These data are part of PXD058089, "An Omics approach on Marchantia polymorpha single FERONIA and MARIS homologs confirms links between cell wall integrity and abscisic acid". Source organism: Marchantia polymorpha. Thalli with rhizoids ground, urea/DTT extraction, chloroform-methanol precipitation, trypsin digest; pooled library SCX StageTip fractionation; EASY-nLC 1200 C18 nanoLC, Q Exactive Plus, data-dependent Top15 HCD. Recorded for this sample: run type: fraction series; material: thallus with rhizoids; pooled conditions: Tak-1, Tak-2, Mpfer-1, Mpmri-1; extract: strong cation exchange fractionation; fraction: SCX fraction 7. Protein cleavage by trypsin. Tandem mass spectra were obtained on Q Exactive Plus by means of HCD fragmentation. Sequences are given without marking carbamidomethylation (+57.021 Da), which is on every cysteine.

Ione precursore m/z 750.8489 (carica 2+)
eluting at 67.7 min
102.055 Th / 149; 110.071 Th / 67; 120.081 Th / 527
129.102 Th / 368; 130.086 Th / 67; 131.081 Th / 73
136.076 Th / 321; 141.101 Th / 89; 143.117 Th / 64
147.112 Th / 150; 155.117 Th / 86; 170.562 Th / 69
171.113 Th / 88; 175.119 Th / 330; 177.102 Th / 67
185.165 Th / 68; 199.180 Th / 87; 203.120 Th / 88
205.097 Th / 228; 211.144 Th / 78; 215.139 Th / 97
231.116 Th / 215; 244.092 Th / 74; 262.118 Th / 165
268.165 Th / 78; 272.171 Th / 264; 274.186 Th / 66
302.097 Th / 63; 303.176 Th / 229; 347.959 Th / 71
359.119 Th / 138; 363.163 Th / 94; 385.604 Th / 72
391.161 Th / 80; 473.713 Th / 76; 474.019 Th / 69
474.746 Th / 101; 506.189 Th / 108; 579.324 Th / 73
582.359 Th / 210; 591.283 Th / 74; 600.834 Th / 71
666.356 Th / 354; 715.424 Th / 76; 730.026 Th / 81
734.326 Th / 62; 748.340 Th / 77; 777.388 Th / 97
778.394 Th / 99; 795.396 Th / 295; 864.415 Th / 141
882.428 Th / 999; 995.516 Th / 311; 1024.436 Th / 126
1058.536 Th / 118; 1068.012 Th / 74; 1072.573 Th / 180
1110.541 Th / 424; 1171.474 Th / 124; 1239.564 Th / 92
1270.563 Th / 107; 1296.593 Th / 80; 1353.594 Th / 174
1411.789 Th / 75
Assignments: imm(E) at 102.055; imm(F) at 120.081; imm(Y) at 136.076; y1 at 175.119; a2 at 177.102; b2 at 205.097; internal GGE at 244.092; b3 at 262.118; internal GED at 302.097; y2 at 303.176; internal GGED at 359.119; a4 at 363.163; b4 at 391.161; b5 at 506.189; y4 at 579.324; y5 at 666.356; y6-H2O at 777.388; y6 at 795.396; y7-H2O at 864.415; y7 at 882.428; y8 at 995.516; y9 at 1110.541; y11 at 1296.593
Possible sequences:
1. FGGEDLSESYIQR, probability 0.99
Mods: none; Explained intensity: 55%; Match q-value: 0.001; Cleavage: one end was not made by the enzyme